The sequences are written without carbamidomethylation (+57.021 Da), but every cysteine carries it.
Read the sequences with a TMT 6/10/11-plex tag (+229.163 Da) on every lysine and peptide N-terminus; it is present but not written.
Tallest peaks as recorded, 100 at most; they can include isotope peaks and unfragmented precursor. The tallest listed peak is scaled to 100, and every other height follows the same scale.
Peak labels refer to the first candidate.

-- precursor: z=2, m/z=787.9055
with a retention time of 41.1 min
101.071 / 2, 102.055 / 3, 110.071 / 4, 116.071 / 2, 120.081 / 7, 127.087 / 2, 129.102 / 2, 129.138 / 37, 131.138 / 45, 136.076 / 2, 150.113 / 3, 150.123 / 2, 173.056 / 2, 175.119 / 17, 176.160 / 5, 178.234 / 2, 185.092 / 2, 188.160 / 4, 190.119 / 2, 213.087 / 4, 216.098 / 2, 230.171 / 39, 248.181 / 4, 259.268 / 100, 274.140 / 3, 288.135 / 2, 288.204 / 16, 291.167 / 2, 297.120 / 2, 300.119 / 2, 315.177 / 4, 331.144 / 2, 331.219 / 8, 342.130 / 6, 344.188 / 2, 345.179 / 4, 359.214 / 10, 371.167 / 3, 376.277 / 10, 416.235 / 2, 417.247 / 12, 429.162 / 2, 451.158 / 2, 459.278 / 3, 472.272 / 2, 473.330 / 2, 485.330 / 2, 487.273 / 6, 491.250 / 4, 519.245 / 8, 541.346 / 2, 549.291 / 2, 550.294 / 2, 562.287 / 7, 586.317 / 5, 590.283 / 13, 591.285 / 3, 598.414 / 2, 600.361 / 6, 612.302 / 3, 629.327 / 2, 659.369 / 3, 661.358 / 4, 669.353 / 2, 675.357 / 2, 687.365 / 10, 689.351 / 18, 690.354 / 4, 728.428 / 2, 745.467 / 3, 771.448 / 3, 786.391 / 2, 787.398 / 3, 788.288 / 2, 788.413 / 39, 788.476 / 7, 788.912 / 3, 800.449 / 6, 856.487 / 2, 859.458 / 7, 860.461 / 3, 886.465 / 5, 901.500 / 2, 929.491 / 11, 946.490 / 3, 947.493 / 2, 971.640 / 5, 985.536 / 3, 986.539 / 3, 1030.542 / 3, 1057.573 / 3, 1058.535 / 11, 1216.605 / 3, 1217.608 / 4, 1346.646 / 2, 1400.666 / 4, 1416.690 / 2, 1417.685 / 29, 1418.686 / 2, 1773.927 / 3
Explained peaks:
y1 +R 175.12
y2 +I 288.20
y3 +E 417.25
y5 +PD 629.33
y8 +VAS 886.47
y9 +V 985.54
y11 +CA 1216.61
b1 +E 359.21
b2 +C 519.25
b3 +A 590.28
b4 +V 689.35
b6 +VA 859.46
b7 +S 946.49
y5-NH3 612.30
a1 331.22
a2 491.25
a3 562.29
a4 661.36
SPD internal 300.12
CAV internal 331.14
PDE internal 342.13
SPDE internal 429.16
E immonium 102.06
whole tag 230.17
tag reporter 129.14
tag reporter 131.14
b3 13C 591.29
b4 13C 690.35
b6 13C 860.46
b7 13C 947.49
y9 13C 986.54
y11 13C 1217.61
Call: ECAVVASPDEIR
Match probability: 0.99
Monoisotopic mass: 1573.7973 Da
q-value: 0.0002
Protein match: Uncharacterized acyl--CoA ligase YtcI (ytcI, C0SPB0)
Location: 445-456
Taxon: Bacillus subtilis

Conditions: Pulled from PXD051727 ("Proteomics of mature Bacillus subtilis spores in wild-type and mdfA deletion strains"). Taxonomy: Bacillus subtilis PY79. Sample conditions: strain: PY79; material: mature spores; extract: high pH reversed-phase peptide fraction; fraction: 1. Protease used: trypsin. The instrument was Orbitrap Fusion.